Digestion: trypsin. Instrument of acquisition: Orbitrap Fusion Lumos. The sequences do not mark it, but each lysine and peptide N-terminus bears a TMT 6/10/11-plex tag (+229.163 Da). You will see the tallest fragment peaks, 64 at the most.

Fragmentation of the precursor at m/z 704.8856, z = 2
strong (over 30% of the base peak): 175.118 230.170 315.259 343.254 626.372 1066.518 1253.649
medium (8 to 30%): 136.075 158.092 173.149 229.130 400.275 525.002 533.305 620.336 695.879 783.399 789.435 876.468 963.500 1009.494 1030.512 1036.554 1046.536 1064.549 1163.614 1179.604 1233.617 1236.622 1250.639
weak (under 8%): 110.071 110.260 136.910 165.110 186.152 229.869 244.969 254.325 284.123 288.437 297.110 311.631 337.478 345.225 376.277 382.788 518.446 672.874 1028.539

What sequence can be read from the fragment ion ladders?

The precursor sits at m/z 704.8856 with charge 2+, so the neutral mass is 1407.757 Da.

With water plus a proton (19.018) as the starting point, the y ladder from the C-terminus reads:
y1 175.118: +156.100 = R
y3 345.225: +170.107 = a gap, perhaps A + V, or G + L/I
y5 533.305: +188.080 = a gap, perhaps G + M, or S + T
y6 620.336: +87.031 = S
y7 783.399: +163.063 = Y
y9 1009.494: +226.095 = a gap, perhaps E + P
y10 1066.518: +57.024 = G
MH+ minus the last y ion: 342.25 = L/I with the terminal +229.16

b fragments, read from the N-terminus, starting with one proton (1.007):
b1 343.254: +342.247 = L/I with the terminal +229.16
b2 400.275: +57.021 = G
b4 626.372: +226.097 = a gap, perhaps E + P
b5 789.435: +163.063 = Y
b6 876.468: +87.033 = S
b7 963.500: +87.032 = S
b8 1064.549: +101.049 = T
b9 1163.614: +99.065 = V
The last b ion falls 227.14 short of MH+ minus water, which corresponds to a gap, perhaps A + R, or L/I + N, or Q + V

Between the cleavages of b 1163.614 and y 175.118, by the precursor mass: 71.04 = A

The steps fix LG<226.097>YSSTVAR, where a mass stands for residues that they leave open. Read L as L or I.

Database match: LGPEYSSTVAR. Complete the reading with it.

PE accounts for the 226.097 gap (calc. 226.095).
The peptide's calculated mass is 1407.756 Da.

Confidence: 0.99
Annotated peaks: 136.075 Imm-Y, 158.092 y1-NH3, 175.118 y1, 229.130 y2-NH3, 230.170 cleaved tag, 284.123 int(GPE), 315.259 a1, 343.254 b1, 345.225 y3, 400.275 b2, 533.305 y5, 620.336 y6, 626.372 b4, 695.879 p-H2O^2, 783.399 y7, 789.435 b5, 876.468 b6, 963.500 b7, 1009.494 y9, 1036.554 a8, 1046.536 b8-H2O, 1064.549 b8, 1066.518 y10, 1163.614 b9